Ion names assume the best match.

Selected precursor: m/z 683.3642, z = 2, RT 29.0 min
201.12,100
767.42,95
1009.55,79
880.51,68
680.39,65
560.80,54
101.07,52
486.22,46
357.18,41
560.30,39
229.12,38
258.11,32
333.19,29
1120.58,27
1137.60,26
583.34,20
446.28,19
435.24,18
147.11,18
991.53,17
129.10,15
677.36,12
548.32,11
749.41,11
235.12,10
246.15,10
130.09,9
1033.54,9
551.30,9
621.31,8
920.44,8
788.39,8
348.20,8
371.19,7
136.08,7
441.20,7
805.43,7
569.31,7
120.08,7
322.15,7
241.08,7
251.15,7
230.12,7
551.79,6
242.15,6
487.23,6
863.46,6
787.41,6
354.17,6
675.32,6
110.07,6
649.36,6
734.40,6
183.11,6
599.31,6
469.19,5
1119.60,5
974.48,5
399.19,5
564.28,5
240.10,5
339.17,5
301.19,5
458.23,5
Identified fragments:
| m/z | ion |
|---|---|
| 147.11 | y1+ +K |
| 333.19 | y2+ +W |
| 446.28 | y3+ +L |
| 583.34 | y4+ +H |
| 680.39 | y5+ +P |
| 767.42 | y6+ +S |
| 880.51 | y7+ +I |
| 1009.55 | y8+ +E |
| 1137.60 | y9+ +Q |
| 569.31 | y9++ |
| 229.12 | b2+ +DL |
| 357.18 | b3+ +Q |
| 486.22 | b4+ +E |
| 599.31 | b5+ +I |
| 1033.54 | b9+ |
| 129.10 | y1-H2O+ |
| 130.09 | y1-NH3+ |
| 749.41 | y6-H2O+ |
| 991.53 | y8-H2O+ |
| 1119.60 | y9-H2O+ |
| 1120.58 | y9-NH3+ |
| 560.30 | y9-H2O++ |
| 560.80 | y9-NH3++ |
| 339.17 | b3-H2O+ |
| 469.19 | b4-NH3+ |
| 201.12 | a2+ |
| 458.23 | a4+ |
| 230.12 | QE-CO internal |
| 235.12 | PH internal |
| 240.10 | QE-H2O internal |
| 242.15 | LQ internal |
| 251.15 | HL internal |
| 258.11 | QE internal |
| 322.15 | SPH internal |
| 348.20 | PHL internal |
| 371.19 | LQE internal |
| 435.24 | ISPH internal |
| 101.07 | immonium Q |
| 110.07 | immonium H |
Putative peptide: DLQEISPHLWK
Estimated probability: 0.99
PTMs: none | Formula: C63H96N16O18 | Monoisotopic mass: 1364.7089 Da | Precursor error: +3.7 ppm | Share of listed intensity explained: 85% | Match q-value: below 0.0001 | Neutral mass: 1364.714 Da

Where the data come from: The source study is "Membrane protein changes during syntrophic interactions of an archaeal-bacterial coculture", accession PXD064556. Organisms in this study: Nitratidesulfovibrio vulgaris str. Hildenborough and Methanococcus maripaludis S2. Conditions of this sample: treatment: monoculture; material: whole cells; medium: CCMA medium, anaerobic, 37 °C; time: stationary phase. Digestion: trypsin. The measurements used Orbitrap Exploris 480 as the mass spectrometer and HCD for fragmentation.